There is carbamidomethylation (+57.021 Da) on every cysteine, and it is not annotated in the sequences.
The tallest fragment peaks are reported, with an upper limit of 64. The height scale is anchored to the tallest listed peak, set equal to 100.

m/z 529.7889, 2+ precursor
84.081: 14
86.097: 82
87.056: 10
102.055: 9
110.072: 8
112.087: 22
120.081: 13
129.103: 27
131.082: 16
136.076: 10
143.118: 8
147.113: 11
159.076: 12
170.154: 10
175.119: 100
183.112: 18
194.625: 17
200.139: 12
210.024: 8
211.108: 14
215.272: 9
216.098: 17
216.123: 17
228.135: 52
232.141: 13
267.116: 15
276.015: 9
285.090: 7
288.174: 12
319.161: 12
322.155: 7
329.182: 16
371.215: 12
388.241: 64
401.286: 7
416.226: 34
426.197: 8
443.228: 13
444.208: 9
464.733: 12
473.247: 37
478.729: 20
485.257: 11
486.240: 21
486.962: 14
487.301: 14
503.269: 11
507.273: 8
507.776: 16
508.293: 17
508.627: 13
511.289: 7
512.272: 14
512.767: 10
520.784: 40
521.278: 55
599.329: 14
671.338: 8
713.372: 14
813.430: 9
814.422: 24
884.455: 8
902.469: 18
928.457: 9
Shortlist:
1. LNTNIDGRR, probability 0.99
Elemental formula: C42H75N17O15
Theoretical neutral mass: 1057.5629 Da
Precursor error: +0.4 ppm
Share of listed intensity explained: 63%
Bond coverage: 7 of 8
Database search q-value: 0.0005
Source protein: 40S ribosomal protein S18 (Esi_0174_0006, D8LGL2)
Taxon: Ectocarpus siliculosus
Peptide ends: one end was not made by the enzyme
Order not fixed by the main ion series: G7-R8
Marked peaks:
- y1, 175.119
- y3, 388.241
- y4, 503.269
- y7^2+, 416.226
- y8^2+, 473.247
- b2, 228.135
- b3, 329.182
- b4, 443.228
- b6, 671.338
- b8, 884.455
- y3-NH3, 371.215
- y4-H2O, 485.257
- y4-NH3, 486.240
- y5-NH3, 599.329
- y6-NH3, 713.372
- y7-H2O, 813.430
- y7-NH3, 814.422
- y8-NH3, 928.457
- y8-NH3^2+, 464.733
- b2-NH3, 211.108
- b4-NH3, 426.197
- a2, 200.139
- parent-H2O^2+, 520.784
- parent-NH3^2+, 521.278
- internal NT, 216.098
- internal TNID, 444.208
- imm L/I, 86.097
- imm N, 87.056
- imm R-NH3, 112.087

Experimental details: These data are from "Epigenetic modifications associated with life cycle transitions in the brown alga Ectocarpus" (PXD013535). Sample from Ectocarpus siliculosus. Recorded for this sample: strain: Ec32; material: histones from isolated nuclei; extract: acid-extracted histones, SDS-PAGE gel band, protease digest. Proteins were digested with trypsin. Mass spectrometer: Q Exactive HF-X. Fragmentation method: HCD.